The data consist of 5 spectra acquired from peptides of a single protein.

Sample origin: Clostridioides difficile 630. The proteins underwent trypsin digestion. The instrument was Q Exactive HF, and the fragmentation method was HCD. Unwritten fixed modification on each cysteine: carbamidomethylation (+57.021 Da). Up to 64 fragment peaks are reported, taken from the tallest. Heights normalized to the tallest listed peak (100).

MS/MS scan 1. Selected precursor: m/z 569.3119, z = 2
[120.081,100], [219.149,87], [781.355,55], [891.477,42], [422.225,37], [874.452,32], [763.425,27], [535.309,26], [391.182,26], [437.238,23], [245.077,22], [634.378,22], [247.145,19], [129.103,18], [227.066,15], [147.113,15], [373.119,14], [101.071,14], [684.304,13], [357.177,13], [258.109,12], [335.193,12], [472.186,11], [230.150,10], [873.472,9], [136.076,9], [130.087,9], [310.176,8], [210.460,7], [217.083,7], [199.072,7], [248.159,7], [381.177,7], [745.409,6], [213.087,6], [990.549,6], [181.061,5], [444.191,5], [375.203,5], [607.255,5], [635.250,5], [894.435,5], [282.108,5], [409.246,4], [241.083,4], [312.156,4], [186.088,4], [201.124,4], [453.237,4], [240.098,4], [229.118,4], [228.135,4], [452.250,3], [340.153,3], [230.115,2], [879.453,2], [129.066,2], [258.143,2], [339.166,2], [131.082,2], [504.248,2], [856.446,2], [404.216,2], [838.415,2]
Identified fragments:
147.113	y1 +K
248.159	y2 +T
335.193	y3 +S
422.225	y4 +S
535.309	y5 +I
634.378	y6 +V
763.425	y7 +E
891.477	y8 +Q
990.549	y9 +V
247.145	b2 +FV
375.203	b3 +Q
504.248	b4 +E
129.103	y1-H2O
130.087	y1-NH3
230.150	y2-H2O
404.216	y4-H2O
745.409	y7-H2O
873.472	y8-H2O
874.452	y8-NH3
437.238	y8-H2O²⁺
219.149	a2
201.124	internal-IS
228.135	internal-VQ
229.118	internal-EV
230.115	internal-QE-CO
240.098	internal-QE-H2O
258.109	internal-QE
339.166	internal-VQE-H2O
357.177	internal-VQE
101.071	immonium Q
120.081	immonium F
Likeliest peptide: FVQEVISSTK - almost certain, 99%

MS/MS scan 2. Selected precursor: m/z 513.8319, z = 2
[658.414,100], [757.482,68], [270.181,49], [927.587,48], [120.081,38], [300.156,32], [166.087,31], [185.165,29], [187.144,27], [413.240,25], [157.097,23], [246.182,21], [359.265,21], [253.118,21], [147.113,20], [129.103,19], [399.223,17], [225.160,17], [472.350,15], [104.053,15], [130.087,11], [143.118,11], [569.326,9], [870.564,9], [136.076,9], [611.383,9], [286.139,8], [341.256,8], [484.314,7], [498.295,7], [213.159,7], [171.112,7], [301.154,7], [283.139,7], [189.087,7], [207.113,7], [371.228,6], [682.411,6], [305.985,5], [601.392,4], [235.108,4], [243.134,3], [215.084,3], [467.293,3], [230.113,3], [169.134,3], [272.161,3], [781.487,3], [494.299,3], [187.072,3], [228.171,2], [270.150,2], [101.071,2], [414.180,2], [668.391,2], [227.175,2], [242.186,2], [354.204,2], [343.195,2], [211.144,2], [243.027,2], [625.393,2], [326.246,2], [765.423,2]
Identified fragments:
147.113	y1 +K
246.182	y2 +V
359.265	y3 +L
472.350	y4 +I
601.392	y5 +E
658.414	y6 +G
757.482	y7 +V
870.564	y8 +L
927.587	y9 +G
157.097	b2 +VG
270.181	b3 +L
781.487	b8
130.087	y1-NH3
228.171	y2-H2O
341.256	y3-H2O
129.103	a2
242.186	a3
143.118	internal-GL-CO
171.112	internal-GL
185.165	internal-LV-CO
187.072	internal-GE
213.159	internal-LV
227.175	internal-IL
243.134	internal-EI
286.139	internal-VGE
300.156	internal-GEI
326.246	internal-ILV
399.223	internal-LVGE
413.240	internal-GEIL
Likeliest peptide: VGLVGEILVK - almost certain, 99%

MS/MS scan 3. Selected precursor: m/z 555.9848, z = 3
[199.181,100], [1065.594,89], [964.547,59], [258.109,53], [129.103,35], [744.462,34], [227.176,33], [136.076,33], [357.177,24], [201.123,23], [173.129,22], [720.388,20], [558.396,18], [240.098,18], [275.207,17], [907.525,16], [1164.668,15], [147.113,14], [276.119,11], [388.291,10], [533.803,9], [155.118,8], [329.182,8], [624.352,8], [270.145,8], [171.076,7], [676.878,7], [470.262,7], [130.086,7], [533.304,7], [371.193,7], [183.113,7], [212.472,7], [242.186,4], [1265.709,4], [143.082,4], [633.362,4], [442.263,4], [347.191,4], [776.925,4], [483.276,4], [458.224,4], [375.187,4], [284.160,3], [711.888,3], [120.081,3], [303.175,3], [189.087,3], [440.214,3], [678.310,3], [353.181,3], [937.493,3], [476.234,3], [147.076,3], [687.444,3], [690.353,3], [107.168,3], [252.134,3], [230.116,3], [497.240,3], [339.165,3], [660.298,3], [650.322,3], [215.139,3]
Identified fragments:
147.113	y1 +K
275.207	y2 +K
388.291	y3 +I
558.396	y5 +GL
687.444	y6 +E
744.462	y7 +G
907.525	y8 +Y
964.547	y9 +G
1065.594	y10 +T
533.304	y10²⁺
1164.668	y11 +V
1265.709	y12 +T
633.362	y12²⁺
676.878	y13²⁺ +S
720.388	y14²⁺ +S
776.925	y15²⁺ +L
227.176	b2 +IL
129.103	y1-H2O
130.086	y1-NH3
624.352	y12-H2O²⁺
711.888	y14-NH3²⁺
199.181	a2
171.076	internal-ST-H2O
173.129	internal-LS-CO
183.113	internal-LS-H2O
189.087	internal-ST
201.123	internal-LS
242.186	internal-IK
258.109	internal-SST-H2O
276.119	internal-SST
357.177	internal-GEGL
375.187	internal-SSTV
136.076	immonium Y
533.803	y10²⁺+i
Likeliest peptide: ILSSTVTGYGEGLIKK - almost certain, 99%

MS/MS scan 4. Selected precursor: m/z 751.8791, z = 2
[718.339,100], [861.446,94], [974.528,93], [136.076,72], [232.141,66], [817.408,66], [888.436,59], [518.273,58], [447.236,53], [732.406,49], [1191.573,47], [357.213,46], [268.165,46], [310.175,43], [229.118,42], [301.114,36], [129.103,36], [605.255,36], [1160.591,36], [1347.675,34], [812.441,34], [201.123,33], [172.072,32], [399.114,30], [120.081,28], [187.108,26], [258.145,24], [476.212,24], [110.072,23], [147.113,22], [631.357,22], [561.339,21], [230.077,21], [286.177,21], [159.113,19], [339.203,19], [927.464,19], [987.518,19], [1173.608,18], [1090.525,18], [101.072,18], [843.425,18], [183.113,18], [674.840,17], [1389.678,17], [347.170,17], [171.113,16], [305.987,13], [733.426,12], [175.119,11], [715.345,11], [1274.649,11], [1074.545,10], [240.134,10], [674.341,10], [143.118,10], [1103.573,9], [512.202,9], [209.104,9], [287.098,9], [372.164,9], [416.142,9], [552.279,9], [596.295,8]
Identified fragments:
147.113	y1 +K
310.175	y2 +Y
447.236	y3 +H
518.273	y4 +A
631.357	y5 +I
732.406	y6 +T
861.446	y7 +E
974.528	y8 +I
1103.573	y9 +E
1160.591	y10 +G
1274.649	y11 +N
1389.678	y12 +D
229.118	b2 +ID
129.103	y1-H2O
843.425	y7-H2O
512.202	b5-NH3
201.123	a2
268.165	internal-TIA-H2O
286.177	internal-TIA
287.098	internal-DNG
301.114	internal-NGE
372.164	internal-AHY
416.142	internal-DNGE
110.072	immonium H
136.076	immonium Y
Likeliest peptide: IDNGEIETIAHYK - almost certain, 99%

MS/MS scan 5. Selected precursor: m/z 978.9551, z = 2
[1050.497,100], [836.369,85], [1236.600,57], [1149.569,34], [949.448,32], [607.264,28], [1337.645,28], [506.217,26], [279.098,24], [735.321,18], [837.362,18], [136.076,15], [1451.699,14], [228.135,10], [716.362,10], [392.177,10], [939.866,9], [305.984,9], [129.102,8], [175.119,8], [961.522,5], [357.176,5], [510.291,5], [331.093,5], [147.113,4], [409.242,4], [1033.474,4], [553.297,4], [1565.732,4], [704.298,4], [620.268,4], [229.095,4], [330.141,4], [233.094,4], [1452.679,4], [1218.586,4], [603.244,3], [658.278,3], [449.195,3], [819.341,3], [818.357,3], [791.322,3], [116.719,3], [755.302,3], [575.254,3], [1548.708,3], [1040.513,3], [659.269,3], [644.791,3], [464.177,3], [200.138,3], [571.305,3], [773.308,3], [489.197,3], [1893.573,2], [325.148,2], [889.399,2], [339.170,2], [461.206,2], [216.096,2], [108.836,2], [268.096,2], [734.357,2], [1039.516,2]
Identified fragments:
175.119	y1 +R
449.195	y4 +GGC
607.264	y6 +TG
735.321	y7 +Q
836.369	y8 +T
949.448	y9 +I
1050.497	y10 +T
1149.569	y11 +V
1236.600	y12 +S
1337.645	y13 +T
279.098	b2 +YD
392.177	b3 +L
506.217	b4 +N
620.268	b5 +N
1451.699	b13
1565.732	b15 +GG
818.357	y8-H2O
819.341	y8-NH3
1033.474	y10-NH3
1218.586	y12-H2O
489.197	b4-NH3
603.244	b5-NH3
704.298	b6-NH3
791.322	b7-NH3
889.399	b8-H2O
1548.708	b15-NH3
200.138	internal-LN-CO
216.096	internal-NT
228.135	internal-LN
229.095	internal-NN
330.141	internal-NNT
136.076	immonium Y
Likeliest peptide: YDLNNTSVTITQTGGGCR - almost certain, 99%

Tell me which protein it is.
CoA enzyme activase (CD630_17690, Q186X9).

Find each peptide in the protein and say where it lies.
FVQEVISSTK (79-88), ILSSTVTGYGEGLIKK (375-390), IDNGEIETIAHYK (394-406), YDLNNTSVTITQTGGGCR (1089-1106), VGLVGEILVK (1227-1236).

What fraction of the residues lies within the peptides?
In residues: 67 of 1417, or 5%.